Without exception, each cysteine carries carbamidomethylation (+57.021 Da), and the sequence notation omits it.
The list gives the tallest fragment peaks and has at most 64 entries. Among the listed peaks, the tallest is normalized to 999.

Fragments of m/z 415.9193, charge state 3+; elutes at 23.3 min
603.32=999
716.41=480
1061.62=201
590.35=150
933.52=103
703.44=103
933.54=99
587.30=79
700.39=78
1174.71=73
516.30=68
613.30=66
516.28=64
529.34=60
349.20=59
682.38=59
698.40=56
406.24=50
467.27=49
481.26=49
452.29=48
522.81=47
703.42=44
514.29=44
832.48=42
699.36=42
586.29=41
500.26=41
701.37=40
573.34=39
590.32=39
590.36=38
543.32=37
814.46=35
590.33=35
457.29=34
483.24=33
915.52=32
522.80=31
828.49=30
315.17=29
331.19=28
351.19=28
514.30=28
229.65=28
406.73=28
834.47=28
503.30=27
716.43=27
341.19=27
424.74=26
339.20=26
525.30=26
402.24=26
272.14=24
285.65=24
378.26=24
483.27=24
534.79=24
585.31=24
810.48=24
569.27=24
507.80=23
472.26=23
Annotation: 229.65 -> y4-17^2+ | 467.27 -> y8^2+ | 522.80 -> y9-17^2+ | 525.30 -> b5-18 | 543.32 -> b5 | 590.35 -> y5 | 703.44 -> y6 | 814.46 -> y7-18 | 832.48 -> y7 | 915.52 -> y8-18 | 933.52 -> y8 | 1061.62 -> y9 | 1174.71 -> y10
Peptide call: ALKTEIDKLSK
Probability correct: 0.99
Chemical formula: C55H100N14O18
Calculated monoisotopic mass: 1244.7340 Da
Precursor mass error: +1.7 ppm
Share of listed intensity explained: 21%
Bond coverage: 6 of 10
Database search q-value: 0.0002

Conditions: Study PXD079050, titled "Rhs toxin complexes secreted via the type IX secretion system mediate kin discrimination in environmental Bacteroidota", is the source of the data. Taxon: Chryseobacterium nematophagum. The sample: material: culture supernatant (secreted proteins); genotype: wild type; time: overnight culture; extract: TCA precipitation. The peptides come from proteins digested with trypsin. Measured on timsTOF HT.